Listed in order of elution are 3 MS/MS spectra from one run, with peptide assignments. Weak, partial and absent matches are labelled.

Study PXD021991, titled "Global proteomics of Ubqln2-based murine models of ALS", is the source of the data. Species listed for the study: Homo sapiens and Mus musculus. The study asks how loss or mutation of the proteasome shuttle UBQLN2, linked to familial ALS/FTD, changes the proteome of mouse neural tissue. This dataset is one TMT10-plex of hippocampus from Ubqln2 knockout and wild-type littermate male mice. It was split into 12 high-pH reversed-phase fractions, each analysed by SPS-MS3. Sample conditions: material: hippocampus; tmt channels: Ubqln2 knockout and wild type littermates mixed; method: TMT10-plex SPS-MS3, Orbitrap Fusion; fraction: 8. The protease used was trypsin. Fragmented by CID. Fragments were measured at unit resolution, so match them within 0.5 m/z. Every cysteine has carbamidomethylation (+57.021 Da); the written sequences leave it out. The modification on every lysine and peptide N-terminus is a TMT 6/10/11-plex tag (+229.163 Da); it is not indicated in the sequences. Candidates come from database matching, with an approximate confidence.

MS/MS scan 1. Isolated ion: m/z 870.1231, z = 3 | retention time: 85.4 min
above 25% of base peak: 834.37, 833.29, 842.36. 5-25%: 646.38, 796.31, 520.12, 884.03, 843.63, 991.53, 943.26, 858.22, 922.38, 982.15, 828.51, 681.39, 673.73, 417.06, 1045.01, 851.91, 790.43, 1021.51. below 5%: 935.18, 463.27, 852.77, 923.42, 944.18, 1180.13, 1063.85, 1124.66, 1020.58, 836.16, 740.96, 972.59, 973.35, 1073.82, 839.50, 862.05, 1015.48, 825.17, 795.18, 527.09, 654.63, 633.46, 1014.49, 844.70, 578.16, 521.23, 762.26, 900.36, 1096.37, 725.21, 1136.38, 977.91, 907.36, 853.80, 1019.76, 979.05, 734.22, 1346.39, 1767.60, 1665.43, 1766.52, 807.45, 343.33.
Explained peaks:
| m/z | ion |
|---|---|
| 417.06 | y(4) |
| 646.38 | y(6) +TQ |
| 842.36 | y(8) +PV |
| 943.26 | y(9) +T |
| 1014.49 | y(10) +A |
| 796.31 | b(6) |
| 833.29 | b(15)++ |
| 884.03 | b(16)++ +T |
| 1096.37 | b(20)++ |
| 944.18 | y(9) iso1 |
Hits:
1) LPSPTAAPQ[Deamidated]QSASQATPVTQGQGR (0.35)
2) LPSPTAAPQQ[Deamidated]SASQATPVTQGQGR (0.35)
3) LPSPTAAPQQSASQ[Deamidated]ATPVTQGQGR (0.15)
These differ only in where the modification sits.

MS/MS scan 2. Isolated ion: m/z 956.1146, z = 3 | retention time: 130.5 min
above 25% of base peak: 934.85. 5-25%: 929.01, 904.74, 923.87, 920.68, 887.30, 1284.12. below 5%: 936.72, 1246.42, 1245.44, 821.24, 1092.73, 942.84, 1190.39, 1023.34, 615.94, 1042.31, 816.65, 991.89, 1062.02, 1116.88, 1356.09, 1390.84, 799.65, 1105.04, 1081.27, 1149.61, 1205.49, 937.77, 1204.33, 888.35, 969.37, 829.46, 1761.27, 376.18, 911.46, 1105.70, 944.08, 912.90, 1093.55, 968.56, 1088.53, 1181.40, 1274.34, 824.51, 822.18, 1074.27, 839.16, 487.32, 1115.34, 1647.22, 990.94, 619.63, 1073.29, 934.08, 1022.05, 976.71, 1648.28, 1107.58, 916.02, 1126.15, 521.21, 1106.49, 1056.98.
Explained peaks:
| m/z | ion |
|---|---|
| 376.18 | y(1) +K |
| 821.24 | y(5) |
| 887.30 | b(7) |
| 1073.29 | b(8) +W |
| 1204.33 | b(9) +M |
| 824.51 | b(13)++ |
| 1245.44 | b(20)++ |
| 822.18 | y(5) iso1 |
| 888.35 | b(7) iso1 |
Hits:
1) DAAEAEAWMGEQELHM[Oxidation]MGQEK isolated at M+1 (0.85)
2) DAAEAEAWMGEQELHMM[Oxidation]GQEK isolated at M+1 (0.10)
These differ only in where the modification sits.
Chemical formula: C115[13C]8H191N29[15N]2O41S3
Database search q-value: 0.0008

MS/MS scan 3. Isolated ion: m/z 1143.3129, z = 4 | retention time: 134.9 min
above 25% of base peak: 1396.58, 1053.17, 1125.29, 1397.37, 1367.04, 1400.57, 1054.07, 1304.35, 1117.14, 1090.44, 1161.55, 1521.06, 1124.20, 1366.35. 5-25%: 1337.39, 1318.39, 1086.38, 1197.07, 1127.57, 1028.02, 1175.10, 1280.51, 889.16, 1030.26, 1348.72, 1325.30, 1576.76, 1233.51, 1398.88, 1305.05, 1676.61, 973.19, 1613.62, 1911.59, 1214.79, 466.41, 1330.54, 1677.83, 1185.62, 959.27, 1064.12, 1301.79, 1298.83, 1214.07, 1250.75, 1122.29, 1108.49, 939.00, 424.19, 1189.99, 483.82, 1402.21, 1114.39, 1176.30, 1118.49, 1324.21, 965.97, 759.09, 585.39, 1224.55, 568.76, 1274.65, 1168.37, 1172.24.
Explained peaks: no assignments
Hits: unknown